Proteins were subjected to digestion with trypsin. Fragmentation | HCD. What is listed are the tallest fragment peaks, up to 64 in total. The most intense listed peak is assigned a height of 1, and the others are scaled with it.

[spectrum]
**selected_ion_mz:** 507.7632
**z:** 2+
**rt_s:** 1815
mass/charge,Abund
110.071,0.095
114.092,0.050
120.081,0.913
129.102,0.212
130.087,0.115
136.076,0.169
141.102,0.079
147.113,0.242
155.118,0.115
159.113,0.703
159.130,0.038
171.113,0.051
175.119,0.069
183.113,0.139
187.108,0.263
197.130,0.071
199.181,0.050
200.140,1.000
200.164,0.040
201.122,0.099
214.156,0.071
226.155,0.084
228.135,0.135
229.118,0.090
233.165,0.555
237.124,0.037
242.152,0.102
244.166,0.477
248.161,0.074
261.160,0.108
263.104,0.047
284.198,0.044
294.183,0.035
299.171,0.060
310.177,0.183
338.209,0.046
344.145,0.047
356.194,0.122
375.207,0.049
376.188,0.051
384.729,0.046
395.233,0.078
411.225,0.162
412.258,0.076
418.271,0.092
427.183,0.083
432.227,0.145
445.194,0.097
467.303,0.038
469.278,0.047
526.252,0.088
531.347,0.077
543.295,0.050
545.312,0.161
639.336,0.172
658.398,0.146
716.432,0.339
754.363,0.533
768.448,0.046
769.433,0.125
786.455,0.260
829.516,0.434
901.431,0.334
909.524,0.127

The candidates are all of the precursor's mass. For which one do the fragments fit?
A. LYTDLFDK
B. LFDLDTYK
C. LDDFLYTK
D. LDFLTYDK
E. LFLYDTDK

Option: B; peptide: LFDLDTYK. A count of matched b and y ions gives 2 for A, 9 for B, 6 for C, 6 for D and 4 for E.

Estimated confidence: 0.99
Assigned peaks: 120.08 = F immonium; 233.17 = a2; 754.36 = y6; 901.43 = y7; 147.11 = y1; 129.10 = y1-H2O; 310.18 = y2; 639.34 = y5; 136.08 = Y immonium; 411.23 = y3; 130.09 = y1-NH3; 261.16 = b2; 445.19 = internal DLDT; 526.25 = y4; 376.19 = b3; 344.15 = internal DLD
Further peaks fit a co-eluting peptide: NIQIIGMPK/2 at m/z 507.30, with 228.14 = b2; 244.17 = y2; 356.19 = b3; 375.21 = y3; 432.23 = y4; 469.28 = b4; 545.31 = y5; 658.40 = y6; 786.46 = y7